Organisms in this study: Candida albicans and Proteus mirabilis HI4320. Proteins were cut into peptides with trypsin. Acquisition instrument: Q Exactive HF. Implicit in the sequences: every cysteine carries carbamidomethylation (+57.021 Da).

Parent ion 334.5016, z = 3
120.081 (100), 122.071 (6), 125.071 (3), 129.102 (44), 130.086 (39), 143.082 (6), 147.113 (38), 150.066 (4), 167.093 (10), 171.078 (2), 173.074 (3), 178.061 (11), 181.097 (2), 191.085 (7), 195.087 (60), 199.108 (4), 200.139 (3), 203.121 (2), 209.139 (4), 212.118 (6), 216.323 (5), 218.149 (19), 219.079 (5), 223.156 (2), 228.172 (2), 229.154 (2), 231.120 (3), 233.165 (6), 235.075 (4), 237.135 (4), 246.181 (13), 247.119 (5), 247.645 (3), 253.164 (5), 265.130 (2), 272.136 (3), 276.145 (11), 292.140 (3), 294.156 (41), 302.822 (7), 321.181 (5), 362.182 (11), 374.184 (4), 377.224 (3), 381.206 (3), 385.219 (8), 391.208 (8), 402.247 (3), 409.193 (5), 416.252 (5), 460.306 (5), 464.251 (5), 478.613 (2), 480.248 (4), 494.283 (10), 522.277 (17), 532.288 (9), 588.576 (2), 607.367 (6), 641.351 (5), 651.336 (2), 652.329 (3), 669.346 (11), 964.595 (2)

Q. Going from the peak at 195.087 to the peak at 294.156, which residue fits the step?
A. Observed 99.069, residue mass 99.068, matched to valine (V).

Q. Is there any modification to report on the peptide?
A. Yes, namely oxidation on M5.

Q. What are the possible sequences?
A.
- GHVPM[Oxidation]SMVK (0.98)

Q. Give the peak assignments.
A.
147.113 → y1
246.181 → y2
377.224 → y3
464.251 → y4
195.087 → b2
294.156 → b3
391.208 → b4
129.102 → y1-H2O
130.086 → y1-NH3
228.172 → y2-H2O
229.154 → y2-NH3
276.145 → b3-H2O
167.093 → a2

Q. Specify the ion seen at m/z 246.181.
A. That's y2 at m/z 246.181, in other words the last 2 residues (VK), charge 1+.

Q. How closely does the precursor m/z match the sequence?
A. The computed m/z is 334.5017; the error is therefore -0.4 ppm.

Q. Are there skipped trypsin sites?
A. Zero missed sites.